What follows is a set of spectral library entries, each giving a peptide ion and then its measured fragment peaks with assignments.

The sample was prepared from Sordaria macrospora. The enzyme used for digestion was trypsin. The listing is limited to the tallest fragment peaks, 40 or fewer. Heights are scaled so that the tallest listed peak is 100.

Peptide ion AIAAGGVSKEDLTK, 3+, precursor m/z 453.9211
1. 115.087 : 15 <internal-AA-CO>
2. 129.102 : 15 <y1-H2O>
3. 130.086 : 6 <y1-NH3>
4. 143.081 : 10 <internal-AA>
5. 147.113 : 15 <y1>
6. 157.133 : 100 <a2>
7. 185.128 : 23 <b2>
8. 196.445 : 4
9. 200.103 : 3 <internal-AAG>
10. 216.134 : 3 <internal-SK>
11. 248.160 : 9 <y2>
12. 256.165 : 3 <b3>
13. 257.124 : 9 <internal-AAGG>
14. 285.153 : 4 <internal-AGGV>
15. 328.197 : 8
16. 356.193 : 3
17. 361.244 : 9 <y3>
18. 410.723 : 4 <y7++>
19. 476.270 : 4 <y4>
20. 488.767 : 5 <y9++>
21. 513.313 : 5
22. 517.279 : 30 <y10++>
23. 552.797 : 22 <y11++>
24. 573.286 : 3
25. 587.300 : 3 <y5-H2O>
26. 588.316 : 38 <y12++>
27. 605.315 : 7 <y5>
28. 673.312 : 3
29. 674.335 : 3
30. 733.414 : 7 <y6>
31. 786.399 : 4
32. 802.425 : 3 <y7-H2O>
33. 815.381 : 7
34. 820.439 : 43 <y7>
35. 887.443 : 4
36. 919.508 : 4 <y8>
37. 928.471 : 5
38. 976.533 : 6 <y9>
39. 1029.514 : 4
40. 1033.553 : 21 <y10>
Probability correct: 99%

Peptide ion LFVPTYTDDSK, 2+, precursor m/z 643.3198
1. 101.069 : 3
2. 110.072 : 2
3. 120.081 : 18 <Imm-F>
4. 129.103 : 6 <y1-H2O>
5. 136.076 : 5 <Imm-Y>
6. 141.103 : 2
7. 147.113 : 3 <y1>
8. 157.134 : 3
9. 169.098 : 2
10. 171.113 : 4 <internal-PT-CO>
11. 173.128 : 2
12. 175.119 : 2
13. 197.084 : 3
14. 199.108 : 6 <internal-PT>
15. 201.123 : 4
16. 216.098 : 2
17. 233.164 : 54 <a2>
18. 234.144 : 11 <y2>
19. 239.113 : 6
20. 261.159 : 76 <b2>
21. 349.172 : 2 <y3>
22. 360.227 : 3 <b3>
23. 513.244 : 2 <y9++>
24. 546.298 : 2
25. 565.243 : 10 <y5>
26. 578.245 : 2 <internal-PTYTD>
27. 689.410 : 2
28. 693.271 : 11 <internal-PTYTDD>
29. 701.354 : 2
30. 728.315 : 13 <y6>
31. 787.447 : 2
32. 788.439 : 6
33. 798.306 : 2
34. 829.357 : 14 <y7>
35. 887.498 : 3
36. 889.440 : 2
37. 908.395 : 9 <y8-H2O>
38. 926.410 : 100 <y8>
39. 1025.479 : 14 <y9>
40. 1087.634 : 2
Probability correct: 99%